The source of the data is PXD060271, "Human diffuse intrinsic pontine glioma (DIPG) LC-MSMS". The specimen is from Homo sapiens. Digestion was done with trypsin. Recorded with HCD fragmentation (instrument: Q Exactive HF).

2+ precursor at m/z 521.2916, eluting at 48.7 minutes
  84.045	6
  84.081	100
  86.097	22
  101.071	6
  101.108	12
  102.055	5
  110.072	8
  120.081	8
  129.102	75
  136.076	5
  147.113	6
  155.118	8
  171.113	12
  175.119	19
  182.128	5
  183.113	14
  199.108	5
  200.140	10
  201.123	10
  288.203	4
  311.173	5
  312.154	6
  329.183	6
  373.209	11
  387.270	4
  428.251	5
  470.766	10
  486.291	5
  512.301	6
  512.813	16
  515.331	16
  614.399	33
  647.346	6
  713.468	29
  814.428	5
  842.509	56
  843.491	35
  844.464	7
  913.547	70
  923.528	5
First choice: LSDTLHSLR [leaning, 80%]; or TPPVALNSSR [doubtful, 5%]
More than one peptide fits the precursor and some of the fragments.
Neutral mass: 1040.569 Da
Matched peaks (top candidate): {"86.097": "imm(L/I)", "175.119": "y1", "183.113": "b2-H2O", "201.123": "b2", "110.072": "imm(H)", "512.301": "y4", "288.203": "y2"}